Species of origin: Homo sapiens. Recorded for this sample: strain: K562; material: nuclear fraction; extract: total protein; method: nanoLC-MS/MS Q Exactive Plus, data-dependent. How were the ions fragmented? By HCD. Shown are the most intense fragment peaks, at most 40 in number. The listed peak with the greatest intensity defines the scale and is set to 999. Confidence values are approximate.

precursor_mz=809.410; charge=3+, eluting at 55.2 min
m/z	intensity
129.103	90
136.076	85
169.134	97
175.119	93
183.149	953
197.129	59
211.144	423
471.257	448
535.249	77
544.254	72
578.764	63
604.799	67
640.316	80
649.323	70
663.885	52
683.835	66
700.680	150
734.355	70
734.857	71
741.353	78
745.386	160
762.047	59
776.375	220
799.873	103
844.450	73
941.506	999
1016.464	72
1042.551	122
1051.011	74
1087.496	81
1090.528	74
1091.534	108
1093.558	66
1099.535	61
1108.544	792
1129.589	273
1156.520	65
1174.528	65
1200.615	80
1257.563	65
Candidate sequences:
1) PIPTRSPSDSSTASTPVAEQIER (confidence 0.90)
Modified residues: none; Elemental formula: C101H168N30O39; Theoretical neutral mass: 2425.2085 Da; Matched intensity: 76%; Protein match: Drebrin (DBN1, Q16643); Organism: Homo sapiens; Measured neutral mass: 2425.208 Da
Assigned peaks: internal PV-CO at 169.134, y1 at 175.119, a2 at 183.149, internal PV at 197.129, b2 at 211.144, y8++ at 471.257, b12-H2O++ at 604.799, b13-H2O++ at 640.316, b13++ at 649.323, b14-H2O++ at 683.835, b15-H2O++ at 734.355, b15-NH3++ at 734.857, y6 at 745.386, y7 at 844.450, y8 at 941.506, y9 at 1042.551, y20-H2O++ at 1051.011, y21-H2O++ at 1099.535, y21++ at 1108.544, y10 at 1129.589, y11 at 1200.615